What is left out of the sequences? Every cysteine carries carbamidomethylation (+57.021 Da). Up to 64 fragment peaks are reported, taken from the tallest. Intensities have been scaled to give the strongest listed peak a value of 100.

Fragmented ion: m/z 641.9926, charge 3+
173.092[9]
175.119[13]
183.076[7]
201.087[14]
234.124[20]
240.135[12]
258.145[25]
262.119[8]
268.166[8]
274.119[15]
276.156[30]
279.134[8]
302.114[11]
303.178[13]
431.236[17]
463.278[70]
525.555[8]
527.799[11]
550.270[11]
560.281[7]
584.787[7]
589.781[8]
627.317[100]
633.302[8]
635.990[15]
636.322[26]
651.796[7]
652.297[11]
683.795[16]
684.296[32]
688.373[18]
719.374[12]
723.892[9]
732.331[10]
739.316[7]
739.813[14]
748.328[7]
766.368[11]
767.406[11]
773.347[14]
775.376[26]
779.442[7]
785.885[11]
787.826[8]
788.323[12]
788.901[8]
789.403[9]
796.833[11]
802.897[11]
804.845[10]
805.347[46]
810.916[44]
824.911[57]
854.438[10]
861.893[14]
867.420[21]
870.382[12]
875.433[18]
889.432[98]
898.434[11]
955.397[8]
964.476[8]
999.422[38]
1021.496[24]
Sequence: TPRPECEEPRPLSVEK
How sure: fairly high
Calculated mass: 1922.9520 Da
Precursor error: +2.1 ppm
Share of listed intensity explained: 35%
Cleavages seen: 5 of 15
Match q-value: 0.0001
Neutral mass: 1922.956 Da
Order taken from the database: T1-E7, P9-S13
Ion assignments: 276.156 = y2 | 463.278 = y8^2+ | 527.799 = y9^2+ | 870.382 = b7 | 999.422 = b8 | 775.376 = b13^2+ | 824.911 = b14^2+ | 889.432 = b15^2+ | 258.145 = y2-H2O | 766.368 = b13-H2O^2+ | 635.990 = prec-H2O^3+ | 636.322 = prec-NH3^3+

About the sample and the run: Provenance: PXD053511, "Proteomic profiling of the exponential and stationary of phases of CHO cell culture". The sample is from Cricetulus griseus. Conditions of this sample: strain: CHO-K1GS (non-antibody producing); material: cell pellet; medium: CD FortiCHO with 4 mM L-glutamine; treatment: cycloheximide before harvest; dose: 100 µg/ml for 5 min; time: 96 h (exponential phase). Digested with trypsin. Acquisition details: instrument Orbitrap Eclipse, fragmentation HCD.